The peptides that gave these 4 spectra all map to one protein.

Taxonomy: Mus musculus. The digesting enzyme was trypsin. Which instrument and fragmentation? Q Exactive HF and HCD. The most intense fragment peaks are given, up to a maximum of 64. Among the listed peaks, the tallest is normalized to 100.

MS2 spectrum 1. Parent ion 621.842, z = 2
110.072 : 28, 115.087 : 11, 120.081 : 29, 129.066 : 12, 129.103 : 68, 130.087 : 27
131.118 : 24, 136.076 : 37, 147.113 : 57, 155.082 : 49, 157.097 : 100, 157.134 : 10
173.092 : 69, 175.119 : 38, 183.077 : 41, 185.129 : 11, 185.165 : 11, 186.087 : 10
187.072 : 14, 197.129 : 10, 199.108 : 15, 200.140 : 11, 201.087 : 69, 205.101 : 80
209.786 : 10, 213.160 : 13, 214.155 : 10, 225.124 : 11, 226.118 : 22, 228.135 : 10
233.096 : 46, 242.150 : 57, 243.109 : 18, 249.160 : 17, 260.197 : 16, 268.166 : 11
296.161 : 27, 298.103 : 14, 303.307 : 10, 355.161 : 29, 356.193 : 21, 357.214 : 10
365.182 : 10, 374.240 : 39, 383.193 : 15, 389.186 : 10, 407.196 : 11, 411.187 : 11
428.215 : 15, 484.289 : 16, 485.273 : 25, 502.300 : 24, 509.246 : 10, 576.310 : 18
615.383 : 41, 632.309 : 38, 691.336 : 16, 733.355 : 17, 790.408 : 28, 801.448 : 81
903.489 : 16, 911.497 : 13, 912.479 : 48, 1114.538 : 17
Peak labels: y1 +K 147.113, y2 +L 260.197, y3 +N 374.240, y4 +Q 502.300, y5 +I 615.383, y7 +GE 801.448, b2 +EA 201.087, y1-H2O 129.103, y1-NH3 130.087, y3-NH3 357.214, y4-H2O 484.289, y4-NH3 485.273, y8-H2O 911.497, y8-NH3 912.479, b2-H2O 183.077, b3-H2O 296.161, a2 173.092, internal IQN 356.193, internal LQGE 428.215
Candidates:
#1 EALQGEIQNLK, 99%
Further peaks fit a co-eluting peptide: TMLYTPQEMK, charge 2, m/z 621.30; its peaks: b2 233.096, y3 407.196, b4 509.246, y5 632.309, y6 733.355

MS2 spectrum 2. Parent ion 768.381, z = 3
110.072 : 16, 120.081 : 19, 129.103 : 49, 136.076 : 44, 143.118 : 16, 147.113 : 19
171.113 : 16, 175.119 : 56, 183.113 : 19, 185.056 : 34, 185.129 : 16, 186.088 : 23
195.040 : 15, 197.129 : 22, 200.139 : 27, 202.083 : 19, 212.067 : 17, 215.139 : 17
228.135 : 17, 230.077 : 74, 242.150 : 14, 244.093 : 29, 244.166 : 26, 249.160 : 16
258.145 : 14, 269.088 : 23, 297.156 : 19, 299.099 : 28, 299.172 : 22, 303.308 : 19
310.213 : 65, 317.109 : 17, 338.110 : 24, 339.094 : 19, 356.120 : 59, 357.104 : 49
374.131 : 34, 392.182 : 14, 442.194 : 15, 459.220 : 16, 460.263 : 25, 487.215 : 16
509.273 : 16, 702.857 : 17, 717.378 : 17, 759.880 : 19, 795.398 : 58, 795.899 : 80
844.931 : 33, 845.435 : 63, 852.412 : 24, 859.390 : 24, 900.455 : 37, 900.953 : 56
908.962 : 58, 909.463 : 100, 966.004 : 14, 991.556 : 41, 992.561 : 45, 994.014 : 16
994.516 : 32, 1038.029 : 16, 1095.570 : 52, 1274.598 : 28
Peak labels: y1 +R 175.119, y3 +RE 460.263, y12²⁺ 702.857, y13²⁺ +N 759.880, y14²⁺ +A 795.398, y15²⁺ +V 844.931, y16²⁺ +Q 908.962, y18²⁺ +GI 994.014, b2 +DN 230.077, b3 +S 317.109, b4 +G 374.131, b5 +I 487.215, y7-NH3 859.390, y11-NH3 1274.598, y16-NH3²⁺ 900.455, b2-H2O 212.067, b3-H2O 299.099, b4-H2O 356.120, b4-NH3 357.104, a2 202.083, a5 459.220, internal SGI 258.145, internal GIQ 299.172, y14²⁺ iso1 795.899, y15²⁺ iso1 845.435, y16-NH3²⁺ iso1 900.953, y16²⁺ iso1 909.463, y18²⁺ iso1 994.516
Candidates:
#1 DNSGIQVANLSSQLSEAERER, 99%

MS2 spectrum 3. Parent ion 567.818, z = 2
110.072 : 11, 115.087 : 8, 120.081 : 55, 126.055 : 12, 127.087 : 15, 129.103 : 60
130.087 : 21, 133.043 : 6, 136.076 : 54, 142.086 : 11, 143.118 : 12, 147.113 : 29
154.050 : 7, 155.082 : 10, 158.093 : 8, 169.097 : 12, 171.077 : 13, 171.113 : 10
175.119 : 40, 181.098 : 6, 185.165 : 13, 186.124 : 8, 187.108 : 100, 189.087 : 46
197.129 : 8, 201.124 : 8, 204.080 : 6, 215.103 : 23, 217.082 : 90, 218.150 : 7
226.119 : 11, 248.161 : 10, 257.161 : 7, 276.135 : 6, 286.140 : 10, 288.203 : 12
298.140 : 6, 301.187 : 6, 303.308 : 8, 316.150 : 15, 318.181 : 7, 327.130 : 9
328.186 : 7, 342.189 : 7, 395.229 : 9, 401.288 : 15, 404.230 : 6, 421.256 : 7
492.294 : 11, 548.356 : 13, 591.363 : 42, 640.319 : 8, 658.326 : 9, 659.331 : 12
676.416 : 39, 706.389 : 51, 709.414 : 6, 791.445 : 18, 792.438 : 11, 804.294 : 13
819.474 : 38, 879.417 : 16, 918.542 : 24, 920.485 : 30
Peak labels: y1 +R 175.119, y3 +FV 421.256, y4 +A 492.294, y5 +V 591.363, y6 +D 706.389, y7 +I 819.474, y8 +V 918.542, b2 +SE 217.082, b3 +V 316.150, y1-NH3 158.093, y2-NH3 257.161, y3-NH3 404.230, b3-H2O 298.140, a2 189.087, internal DVA 286.140, internal VAF 318.181, internal VID 328.186, immonium F 120.081
Candidates:
#1 SEVIDVAFVR, 90%

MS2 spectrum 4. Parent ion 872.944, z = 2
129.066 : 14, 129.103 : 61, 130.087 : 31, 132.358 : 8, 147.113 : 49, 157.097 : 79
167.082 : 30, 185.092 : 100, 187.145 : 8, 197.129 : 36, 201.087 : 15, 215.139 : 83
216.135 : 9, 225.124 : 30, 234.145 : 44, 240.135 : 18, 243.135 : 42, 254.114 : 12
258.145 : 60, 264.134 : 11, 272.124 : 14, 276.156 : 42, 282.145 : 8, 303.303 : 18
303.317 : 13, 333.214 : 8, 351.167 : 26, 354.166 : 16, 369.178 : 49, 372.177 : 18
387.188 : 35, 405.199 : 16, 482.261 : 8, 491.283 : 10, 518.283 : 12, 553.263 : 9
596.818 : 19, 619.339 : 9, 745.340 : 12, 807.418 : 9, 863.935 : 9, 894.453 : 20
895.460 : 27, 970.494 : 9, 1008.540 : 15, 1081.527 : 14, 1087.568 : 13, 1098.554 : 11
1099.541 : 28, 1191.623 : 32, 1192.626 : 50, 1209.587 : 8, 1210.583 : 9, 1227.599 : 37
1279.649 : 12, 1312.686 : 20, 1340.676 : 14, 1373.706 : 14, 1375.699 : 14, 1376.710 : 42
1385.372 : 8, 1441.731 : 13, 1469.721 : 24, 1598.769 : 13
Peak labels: y1 +K 147.113, y2 +E 276.156, y3 +E 405.199, y4 +L 518.283, y9 1087.568, y12 +ASQ 1373.706, b2 +EL 243.135, b3 +E 372.177, b9 970.494, b10 +E 1099.541, b11 +Q 1227.599, b12 +L 1340.676, b13 +E 1469.721, b14 +E 1598.769, y1-H2O 129.103, y1-NH3 130.087, y2-H2O 258.145, y3-H2O 387.188, b2-H2O 225.124, b3-H2O 354.166, b10-H2O 1081.527, b11-H2O 1209.587, b11-NH3 1210.583, a2 215.139, a12 1312.686, a13 1441.731, parent-H2O²⁺ 863.935, internal EA 201.087
Candidates:
#1 ELEASQGRVEQLEEK, 99%

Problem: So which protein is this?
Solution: Ciliary rootlet coiled-coil protein 2 (Crocc2, F6XLV1).